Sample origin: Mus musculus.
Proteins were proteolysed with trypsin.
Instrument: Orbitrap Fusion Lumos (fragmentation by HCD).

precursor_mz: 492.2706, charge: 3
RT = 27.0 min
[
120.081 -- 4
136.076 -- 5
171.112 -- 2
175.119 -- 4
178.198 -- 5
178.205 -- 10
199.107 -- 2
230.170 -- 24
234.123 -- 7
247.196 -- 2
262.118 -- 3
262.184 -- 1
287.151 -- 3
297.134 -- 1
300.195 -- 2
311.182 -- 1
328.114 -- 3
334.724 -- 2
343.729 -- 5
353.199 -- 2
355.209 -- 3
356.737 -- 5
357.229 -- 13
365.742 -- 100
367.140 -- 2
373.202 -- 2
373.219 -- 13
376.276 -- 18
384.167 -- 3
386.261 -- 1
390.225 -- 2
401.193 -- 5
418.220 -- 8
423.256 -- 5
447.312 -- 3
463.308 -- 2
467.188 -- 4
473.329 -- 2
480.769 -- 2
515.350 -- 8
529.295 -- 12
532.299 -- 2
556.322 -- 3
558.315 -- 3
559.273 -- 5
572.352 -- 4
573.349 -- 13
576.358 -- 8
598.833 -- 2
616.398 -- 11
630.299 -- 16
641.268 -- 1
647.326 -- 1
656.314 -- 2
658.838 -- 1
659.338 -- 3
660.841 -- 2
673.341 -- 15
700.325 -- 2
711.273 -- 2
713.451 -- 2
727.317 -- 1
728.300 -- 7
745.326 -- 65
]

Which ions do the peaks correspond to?
| m/z | ion |
|---|---|
| 376.276 | y1 +K(tmt) |
| 365.742 | y4^2 +PTR |
| 423.256 | y5^2 +D |
| 480.769 | y6^2 +D |
| 529.295 | y7^2 +P |
| 353.199 | y7^3 |
| 262.118 | b2 +NF |
| 418.220 | b3 +R |
| 630.299 | b5 +PD |
| 745.326 | b6 +D |
| 515.350 | y2-17 |
| 616.398 | y3-17 |
| 713.451 | y4-17 |
| 356.737 | y4-18^2 |
| 357.229 | y4-17^2 |
| 598.833 | y8-17^2 |
| 401.193 | b3-17 |
| 727.317 | b6-18 |
| 728.300 | b6-17 |
| 234.123 | a2 |
| 390.225 | a3 |
| 171.112 | int PT-28 |
| 199.107 | int PT |
| 328.114 | int PDD |
| 355.209 | int PTR |
| 120.081 | imm F |
| 230.170 | intact tag |

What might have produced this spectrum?
NFRPDDPTRK(tmt)
Confidence: 99%